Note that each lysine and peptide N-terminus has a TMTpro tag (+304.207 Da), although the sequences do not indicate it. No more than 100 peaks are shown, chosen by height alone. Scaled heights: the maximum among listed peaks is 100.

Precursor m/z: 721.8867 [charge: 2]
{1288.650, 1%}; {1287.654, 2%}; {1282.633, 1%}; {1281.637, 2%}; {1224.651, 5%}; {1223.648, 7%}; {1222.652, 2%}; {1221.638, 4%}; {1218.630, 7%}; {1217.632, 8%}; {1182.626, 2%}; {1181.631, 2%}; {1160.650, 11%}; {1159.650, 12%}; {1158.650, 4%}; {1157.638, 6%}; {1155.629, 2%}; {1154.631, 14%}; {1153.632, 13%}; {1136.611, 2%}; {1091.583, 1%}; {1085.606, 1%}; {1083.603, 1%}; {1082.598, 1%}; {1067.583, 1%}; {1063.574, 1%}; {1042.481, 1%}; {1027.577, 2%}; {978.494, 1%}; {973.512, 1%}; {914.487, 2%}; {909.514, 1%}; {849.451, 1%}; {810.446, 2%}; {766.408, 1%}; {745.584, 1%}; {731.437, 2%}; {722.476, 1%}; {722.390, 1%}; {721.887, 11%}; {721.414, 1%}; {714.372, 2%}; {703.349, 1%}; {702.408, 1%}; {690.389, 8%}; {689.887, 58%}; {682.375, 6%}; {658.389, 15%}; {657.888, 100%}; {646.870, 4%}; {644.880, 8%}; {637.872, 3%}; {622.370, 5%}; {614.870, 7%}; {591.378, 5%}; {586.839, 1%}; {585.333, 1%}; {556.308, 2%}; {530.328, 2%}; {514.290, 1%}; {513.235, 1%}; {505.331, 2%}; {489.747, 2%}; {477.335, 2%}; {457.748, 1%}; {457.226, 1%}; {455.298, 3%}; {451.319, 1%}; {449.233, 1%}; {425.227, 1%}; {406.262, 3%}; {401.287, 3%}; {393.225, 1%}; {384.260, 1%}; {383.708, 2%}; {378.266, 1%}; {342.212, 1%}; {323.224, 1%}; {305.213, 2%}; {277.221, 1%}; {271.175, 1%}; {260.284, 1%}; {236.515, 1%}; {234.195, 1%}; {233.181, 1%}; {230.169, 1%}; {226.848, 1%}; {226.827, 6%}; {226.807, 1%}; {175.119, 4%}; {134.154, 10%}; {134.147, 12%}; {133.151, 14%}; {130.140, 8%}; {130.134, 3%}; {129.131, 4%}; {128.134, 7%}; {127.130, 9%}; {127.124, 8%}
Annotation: y1 = 175.119; y3 = 401.287; y4 = 530.328; b1 = 406.262; b2 = 505.331; b4 = 766.408; b6 = 1042.481; y2-NH3 = 271.175; y3-NH3 = 384.260; y8-CH4SO = 973.512; b4-CH4SO = 702.408; b5-CH4SO = 849.451; b6-CH4SO = 978.494; a1 = 378.266; a2 = 477.335; a3 = 591.378; precursor-CH4SO++ = 689.887; precursor++ = 721.887; tag ion = 305.213; tag reporter = 127.124; tag reporter = 127.130; tag reporter = 128.134; tag reporter = 129.131; tag reporter = 130.134; tag reporter = 130.140; tag reporter = 133.151; tag reporter = 134.147; tag reporter = 134.154; precursor-CH4SO++ M+1 = 690.389; precursor++ M+1 = 722.390
Peptide call: TVNM[Oxidation]M[Oxidation]ELIR (probable, 90%)
Modified residues: oxidation on M4 and oxidation on M5 | Calculated mass: 1441.7594 Da | Intensity explained: 38% | Bond coverage: 6 of 8 | Neutral mass: 1441.759 Da

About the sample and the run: Proteins were subjected to digestion with trypsin. The experiment used Orbitrap Fusion Lumos as its mass spectrometer.